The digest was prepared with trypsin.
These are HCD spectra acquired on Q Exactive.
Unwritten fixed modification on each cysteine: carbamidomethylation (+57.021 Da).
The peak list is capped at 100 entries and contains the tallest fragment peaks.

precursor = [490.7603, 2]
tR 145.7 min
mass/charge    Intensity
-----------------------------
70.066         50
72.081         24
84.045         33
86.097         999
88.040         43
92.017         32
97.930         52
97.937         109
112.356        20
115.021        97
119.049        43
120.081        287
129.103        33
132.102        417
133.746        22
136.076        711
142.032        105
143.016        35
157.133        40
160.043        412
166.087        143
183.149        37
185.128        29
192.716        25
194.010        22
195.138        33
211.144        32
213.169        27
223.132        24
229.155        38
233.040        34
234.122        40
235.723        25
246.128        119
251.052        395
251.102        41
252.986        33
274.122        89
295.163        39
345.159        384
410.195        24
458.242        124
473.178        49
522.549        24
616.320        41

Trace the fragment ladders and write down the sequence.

Precursor (2+) at m/z 490.7603: neutral mass 979.506 Da.

With water plus a proton (19.018) as the starting point, the y ladder from the C-terminus reads:
y1 132.102: +113.084 = L/I
y2 295.163: +163.061 = Y
y3 410.195: +115.032 = D
Remainder from the last y ion to MH+: 570.32 = a gap that this step does not resolve

b ladder from the N-terminus, baseline proton = 1.007:
b2 274.122: +273.115 = maybe C(+57.02) + L/I, or S + W; order not shown
b3 345.159: +71.037 = A
b4 458.242: +113.083 = L/I

Given the precursor mass, the b ion at 458.242 and the y ion at 410.195 break bonds that are 113.08 apart: L/I

Putting the steps together: <273.115>ALLDYL. This is not a full sequence. Leu and Ile weigh the same, so both are written L.

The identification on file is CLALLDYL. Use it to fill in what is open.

- C[+57.0215]L: calculated 273.115, observed 273.115
The peptide's calculated mass is 979.505 Da.

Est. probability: 0.98
Ion assignments: {"imm. L/I": 86.097, "imm. D": 88.040, "y(1)": 132.102, "imm. Y": 136.076, "int LA-CO": 157.133, "int LA": 185.128, "a(2)": 246.128, "b(2)": 274.122, "y(2)": 295.163, "b(3)": 345.159, "y(3)": 410.195, "b(4)": 458.242}